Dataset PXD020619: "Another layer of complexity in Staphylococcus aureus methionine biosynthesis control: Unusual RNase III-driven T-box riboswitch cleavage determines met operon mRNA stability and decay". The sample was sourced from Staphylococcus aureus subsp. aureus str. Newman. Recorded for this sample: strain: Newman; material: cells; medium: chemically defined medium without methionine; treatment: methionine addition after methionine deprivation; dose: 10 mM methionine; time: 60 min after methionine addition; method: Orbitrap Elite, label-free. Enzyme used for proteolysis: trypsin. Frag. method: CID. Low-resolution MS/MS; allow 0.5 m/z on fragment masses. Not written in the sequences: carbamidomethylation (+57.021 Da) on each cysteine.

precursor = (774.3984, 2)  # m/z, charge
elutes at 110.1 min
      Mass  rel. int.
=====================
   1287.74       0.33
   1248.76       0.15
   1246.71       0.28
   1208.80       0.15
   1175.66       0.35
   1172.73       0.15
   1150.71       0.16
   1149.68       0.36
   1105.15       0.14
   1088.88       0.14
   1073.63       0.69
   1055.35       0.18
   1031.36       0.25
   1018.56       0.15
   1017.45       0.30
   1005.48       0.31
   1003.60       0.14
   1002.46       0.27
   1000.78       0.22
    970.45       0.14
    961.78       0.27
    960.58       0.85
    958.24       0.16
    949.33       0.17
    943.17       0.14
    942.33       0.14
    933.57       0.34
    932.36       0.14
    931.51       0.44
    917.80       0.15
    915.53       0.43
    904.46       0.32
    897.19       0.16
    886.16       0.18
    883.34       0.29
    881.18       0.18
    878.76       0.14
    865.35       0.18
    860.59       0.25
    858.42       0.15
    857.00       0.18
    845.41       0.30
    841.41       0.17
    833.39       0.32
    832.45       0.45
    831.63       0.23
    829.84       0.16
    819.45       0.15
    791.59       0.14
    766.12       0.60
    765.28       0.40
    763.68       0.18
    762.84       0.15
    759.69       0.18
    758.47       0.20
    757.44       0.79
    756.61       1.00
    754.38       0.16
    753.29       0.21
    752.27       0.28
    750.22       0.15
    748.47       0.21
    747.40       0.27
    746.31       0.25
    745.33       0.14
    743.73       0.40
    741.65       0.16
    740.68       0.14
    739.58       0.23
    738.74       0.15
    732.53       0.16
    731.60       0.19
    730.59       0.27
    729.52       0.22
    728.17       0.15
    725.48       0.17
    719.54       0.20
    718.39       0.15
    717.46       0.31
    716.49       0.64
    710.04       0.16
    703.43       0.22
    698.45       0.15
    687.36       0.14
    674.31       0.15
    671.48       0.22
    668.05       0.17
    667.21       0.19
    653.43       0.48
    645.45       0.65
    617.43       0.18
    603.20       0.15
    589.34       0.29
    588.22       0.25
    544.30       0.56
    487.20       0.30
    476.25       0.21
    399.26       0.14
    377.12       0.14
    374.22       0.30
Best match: IWVFAVDEGNEIR, 99%
PTMs: none | Formula: C71H106N18O21 | Share of listed intensity explained: 21% | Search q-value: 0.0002 | Protein match: RecJ-like phosphoesterase (NWMN_1598, A0A0H3K906) | Protein positions: 252-264 | Measured neutral mass: 1546.782 Da
Assignments: y6+ (717.46), y7+ (832.45), y8+ (931.51), y9+ (1002.46), y10+ (1149.68), y11+ (1248.76), b3+ (399.26), b5+ (617.43), b6+ (716.49), b8+ (960.58), b9+ (1017.45), b6-H2O+ (698.45), parent-H2O++ (765.28), y6+ isotope (718.39), y8+ isotope (932.36), y9+ isotope (1003.60), b9+ isotope (1018.56), y10+ isotope (1150.71)